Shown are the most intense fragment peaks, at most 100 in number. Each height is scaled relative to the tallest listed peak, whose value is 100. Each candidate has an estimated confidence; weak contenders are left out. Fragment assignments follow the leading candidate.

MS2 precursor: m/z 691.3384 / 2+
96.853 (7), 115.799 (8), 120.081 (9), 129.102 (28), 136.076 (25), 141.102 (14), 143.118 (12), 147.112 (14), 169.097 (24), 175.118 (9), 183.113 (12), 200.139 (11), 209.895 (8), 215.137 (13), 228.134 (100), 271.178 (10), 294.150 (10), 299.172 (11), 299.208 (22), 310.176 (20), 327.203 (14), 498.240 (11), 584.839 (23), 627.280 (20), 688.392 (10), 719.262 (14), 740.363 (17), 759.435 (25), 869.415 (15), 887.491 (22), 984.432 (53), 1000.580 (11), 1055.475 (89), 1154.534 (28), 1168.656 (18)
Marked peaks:
ion	m/z
y1	147.112
y2	310.176
y4	498.240
y5	627.280
y6	740.363
y7	869.415
y8	984.432
y9	1055.475
y10	1154.534
b3	228.134
b4	327.203
y1-H2O	129.102
a3	200.139
a4	299.208
imm Y	136.076
Assignment: AGVVADEIEGMYK [99%]
Elemental formula: C60H96N14O21S | Precursor mass error: +2.0 ppm | Matched intensity: 63% | Backbone bonds with an ion: 9 of 12 | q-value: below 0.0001 | Neutral mass: 1380.662 Da | Residues whose order the peaks leave open: A1-V3, G10-M11

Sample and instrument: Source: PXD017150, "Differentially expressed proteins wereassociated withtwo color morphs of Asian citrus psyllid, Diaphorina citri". Source organism: Diaphorina citri. The study compares protein profiles of blue and non-blue (gray and yellow) color morphs of the Asian citrus psyllid, which differ in flight capacity and in how efficiently they transmit the Huanglongbing-associated bacterium. It also asks how infection with that bacterium changes the abundance of immunity-related proteins in each morph. Cleaved with trypsin. Instrument for these spectra: Q Exactive.